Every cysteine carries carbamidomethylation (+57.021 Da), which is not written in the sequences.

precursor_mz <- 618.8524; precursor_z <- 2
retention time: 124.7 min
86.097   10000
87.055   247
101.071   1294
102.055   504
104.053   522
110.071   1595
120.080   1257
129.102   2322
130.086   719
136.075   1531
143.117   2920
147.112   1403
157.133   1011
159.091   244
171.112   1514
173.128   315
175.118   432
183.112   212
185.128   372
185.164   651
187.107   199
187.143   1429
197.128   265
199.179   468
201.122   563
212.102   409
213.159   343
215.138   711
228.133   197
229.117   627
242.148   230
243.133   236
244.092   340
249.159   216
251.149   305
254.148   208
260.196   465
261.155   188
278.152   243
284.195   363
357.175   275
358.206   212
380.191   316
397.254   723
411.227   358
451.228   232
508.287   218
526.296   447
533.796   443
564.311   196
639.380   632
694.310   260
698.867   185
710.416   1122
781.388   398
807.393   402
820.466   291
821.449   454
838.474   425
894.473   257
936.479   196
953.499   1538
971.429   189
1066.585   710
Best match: GLLDQALEHLK
Estimated confidence: 0.99
Calculated mass: 1235.6874 Da; Explained intensity: 75%; Bond coverage: 9 of 10; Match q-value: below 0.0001; Species: Sparus aurata
Labelled peaks: imm. L/I at 86.097 | a2 at 143.117 | y1-H2O at 129.102 | imm. H at 110.071 | y8 at 953.499 | b2 at 171.112 | y1 at 147.112 | imm. Q at 101.071 | y6 at 710.416 | int AL-CO at 157.133 | y3 at 397.254 | y1-NH3 at 130.086 | int LE-CO at 215.138 | y9 at 1066.585 | y5 at 639.380 | int LD at 229.117 | int LD-CO at 201.122 | imm. E at 102.055 | y2 at 260.196 | y7-NH3 at 821.449 | y4 at 526.296 | y9²⁺ at 533.796 | y7 at 838.474 | int AL at 185.128 | b3 at 284.195 | y7-NH3²⁺ at 411.227 | int DQ at 244.092 | int LEH at 380.191 | int HL at 251.149 | y7-H2O at 820.466 | int LDQ at 357.175 | int LE at 243.133 | int ALEH at 451.228 | y4-H2O at 508.287 | y8-NH3 at 936.479

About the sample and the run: Sample origin: Sparus aurata. Recorded for this sample: material: skin mucus; treatment: hypoxia. Proteins were digested with trypsin. MS used: Q Exactive.